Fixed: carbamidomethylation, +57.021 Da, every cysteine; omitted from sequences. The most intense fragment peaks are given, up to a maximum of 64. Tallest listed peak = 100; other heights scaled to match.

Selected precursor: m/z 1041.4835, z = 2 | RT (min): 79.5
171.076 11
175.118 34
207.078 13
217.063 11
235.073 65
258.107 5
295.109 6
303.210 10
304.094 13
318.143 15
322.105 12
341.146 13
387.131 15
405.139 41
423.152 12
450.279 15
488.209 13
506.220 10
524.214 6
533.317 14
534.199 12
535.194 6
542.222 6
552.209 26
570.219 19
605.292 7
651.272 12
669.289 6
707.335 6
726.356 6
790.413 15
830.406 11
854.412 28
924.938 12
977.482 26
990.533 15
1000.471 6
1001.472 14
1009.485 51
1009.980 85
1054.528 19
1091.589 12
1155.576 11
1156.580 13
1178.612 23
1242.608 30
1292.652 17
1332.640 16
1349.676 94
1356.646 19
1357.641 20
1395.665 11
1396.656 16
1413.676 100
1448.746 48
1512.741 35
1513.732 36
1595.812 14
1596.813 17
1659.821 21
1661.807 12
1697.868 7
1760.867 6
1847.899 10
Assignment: M(+15.99)SSTFVGNSTSIQEM(+15.99)FKR (confidence 0.99)
Modified residues: oxidation on M1 and oxidation on M15 | Theoretical neutral mass: 2080.9558 Da | Precursor error: -1.6 ppm | Bonds covered: 14 of 17 | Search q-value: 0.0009 | Order taken from the database: M1-S2, S11-I12, E14-M15
Annotation: 175.118 y1, 303.210 y2, 450.279 y3, 726.356 y5, 854.412 y6, 1054.528 y8, 1155.576 y9, 1242.608 y10, 1356.646 y11, 1413.676 y12, 707.335 y12^2+, 1512.741 y13, 1659.821 y14, 830.406 y14^2+, 1760.867 y15, 1847.899 y16, 235.073 b2, 322.105 b3, 423.152 b4, 570.219 b5, 669.289 b6, 533.317 y4-CH4SO, 790.413 y6-CH4SO, 990.533 y8-CH4SO, 1178.612 y10-CH4SO, 1292.652 y11-CH4SO, 1349.676 y12-CH4SO, 1395.665 y12-H2O, 1396.656 y12-NH3, 1448.746 y13-CH4SO, 1595.812 y14-CH4SO, 171.076 b2-CH4SO, 217.063 b2-H2O, 258.107 b3-CH4SO, 304.094 b3-H2O, 405.139 b4-H2O, 506.220 b5-CH4SO, 552.209 b5-H2O, 605.292 b6-CH4SO, 651.272 b6-H2O, 207.078 a2, 542.222 a5, 1009.485 p-CH4SO^2+, 295.109 int(M(+15.99)F), 1009.980 p-CH4SO^2+ M+1, 1156.580 y9 M+1, 1357.641 y11 M+1, 1513.732 y13 M+1, 1596.813 y14-CH4SO M+1

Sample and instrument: Cleaved with trypsin. Instrument used: Q Exactive.